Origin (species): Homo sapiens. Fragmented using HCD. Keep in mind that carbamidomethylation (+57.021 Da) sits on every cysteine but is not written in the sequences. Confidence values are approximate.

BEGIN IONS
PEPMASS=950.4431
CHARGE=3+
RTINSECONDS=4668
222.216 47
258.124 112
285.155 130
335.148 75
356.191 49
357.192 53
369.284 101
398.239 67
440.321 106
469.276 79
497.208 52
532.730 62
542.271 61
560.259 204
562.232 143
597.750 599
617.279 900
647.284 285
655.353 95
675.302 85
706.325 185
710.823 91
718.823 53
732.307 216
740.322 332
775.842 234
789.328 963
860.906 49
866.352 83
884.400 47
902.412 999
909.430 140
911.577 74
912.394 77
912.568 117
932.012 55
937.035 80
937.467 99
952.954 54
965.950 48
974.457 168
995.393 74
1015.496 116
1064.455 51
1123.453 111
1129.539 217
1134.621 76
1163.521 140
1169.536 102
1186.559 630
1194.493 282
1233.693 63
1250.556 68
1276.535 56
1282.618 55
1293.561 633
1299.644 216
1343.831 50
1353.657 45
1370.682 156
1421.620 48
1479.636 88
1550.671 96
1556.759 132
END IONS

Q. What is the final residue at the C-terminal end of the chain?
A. Arginine, R.

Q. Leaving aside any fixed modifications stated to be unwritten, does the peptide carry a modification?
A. Yes, carbamylation on the N-terminus.

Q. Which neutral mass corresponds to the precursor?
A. 2848.307 Da. Working: subtract the proton mass 1.00728 from the m/z, then multiply by 3.

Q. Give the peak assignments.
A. 335.15 y2, 560.26 y4, 617.28 y5, 732.31 y6, 789.33 y7, 902.41 y8, 1015.50 y9, 1129.54 y10, 1186.56 y11, 1299.64 y12, 1370.68 y13, 1556.76 y14, 706.33 b6, 866.35 b7, 995.39 b8, 1123.45 b9, 562.23 b9++, 1194.49 b10, 597.75 b10++, 1293.56 b11, 647.28 b11++, 1479.64 b12, 740.32 b12++, 1550.67 b13, 775.84 b13++, 974.46 b17++, 884.40 y8-H2O, 1169.54 y11-NH3, 1282.62 y12-NH3, 1353.66 y13-NH3, 1276.54 b11-NH3, 965.95 b17-NH3++, 258.12 int(WA), 285.16 int(LGN), 356.19 int(ALGN), 357.19 int(AVW), 398.24 int(LGNI)

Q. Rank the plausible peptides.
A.
1. [+43.0058]-SPHQNVCEQAVWALGNIIGDGPQCR, secure, 99%

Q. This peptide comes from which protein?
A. Importin subunit alpha-3 (KPNA4, O00629), residues 168 to 192 (not unique: other genes encoding it, 1).

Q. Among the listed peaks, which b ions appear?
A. b6, b7, b8, b9, b10, b11, b12, b13 and b17.

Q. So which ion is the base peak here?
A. Peak m/z 902.412 -> y8: the last 8 residues (IGDGPQCR), charge 1+.